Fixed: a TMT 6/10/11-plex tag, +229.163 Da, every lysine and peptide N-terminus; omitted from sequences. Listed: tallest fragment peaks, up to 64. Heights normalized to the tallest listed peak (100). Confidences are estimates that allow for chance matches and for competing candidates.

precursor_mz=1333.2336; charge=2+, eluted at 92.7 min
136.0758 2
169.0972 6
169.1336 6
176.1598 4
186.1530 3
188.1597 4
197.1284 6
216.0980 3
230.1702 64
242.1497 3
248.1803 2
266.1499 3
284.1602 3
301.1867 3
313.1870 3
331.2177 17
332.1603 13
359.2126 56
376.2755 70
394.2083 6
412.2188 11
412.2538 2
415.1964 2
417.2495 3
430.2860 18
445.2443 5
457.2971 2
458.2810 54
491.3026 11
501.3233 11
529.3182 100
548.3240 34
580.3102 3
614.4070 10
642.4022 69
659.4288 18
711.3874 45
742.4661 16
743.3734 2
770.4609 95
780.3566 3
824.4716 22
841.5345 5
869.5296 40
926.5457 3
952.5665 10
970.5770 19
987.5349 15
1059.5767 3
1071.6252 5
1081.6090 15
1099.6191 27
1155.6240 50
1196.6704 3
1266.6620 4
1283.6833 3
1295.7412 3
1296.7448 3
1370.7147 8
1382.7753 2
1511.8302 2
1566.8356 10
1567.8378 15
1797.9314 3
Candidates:
1. EVALQVTEPVSQPAYIYGDK [99%]
Cleavages seen: 18 of 19
Protein: Papilin (Ppn, Q868Z9)
Residues: 2605-2624
Organism: Drosophila melanogaster
Neutral mass: 2664.453 Da
Fragment ions:
  529.3182 b3
  770.4609 b5
  376.2755 y1
  642.4022 b4
  230.1702 tag ion
  359.2126 b1
  458.2810 b2
  1155.6240 y8
  711.3874 y4
  869.5296 b6
  548.3240 y3
  1099.6191 b8
  824.4716 y5
  970.5770 b7
  430.2860 a2
  331.2177 a1
  742.4661 a5
  987.5349 y6
  1081.6090 b8-H2O
  1567.8378 y12 13C
  332.1603 int. PAY
  491.3026 y2
  412.2188 int. PVSQ
  501.3233 a3
  952.5665 b7-H2O
  614.4070 a4
  1566.8356 y12
  1370.7147 y10
  169.1336 int. PV-CO
  169.0972 int. PA
  197.1284 int. PV
  1071.6252 a8
  445.2443 int. PAYI
  841.5345 a6
  1266.6620 y9-NH3
  580.3102 int. PVSQPA
  242.1497 int. LQ
  284.1602 int. PVS
  1296.7448 b10 13C
  1295.7412 b10
  1283.6833 y9
  216.0980 int. SQ
  313.1870 int. ALQ
  266.1499 int. PVS-H2O
  1196.6704 b9
  412.2538 int. VALQ
  1382.7753 b11
  136.0758 immonium Y

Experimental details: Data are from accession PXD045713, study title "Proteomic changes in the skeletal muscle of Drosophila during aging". Organism: Drosophila melanogaster. The peptides come from proteins digested with trypsin. Spectra were acquired by HCD fragmentation; the instrument was Orbitrap Fusion.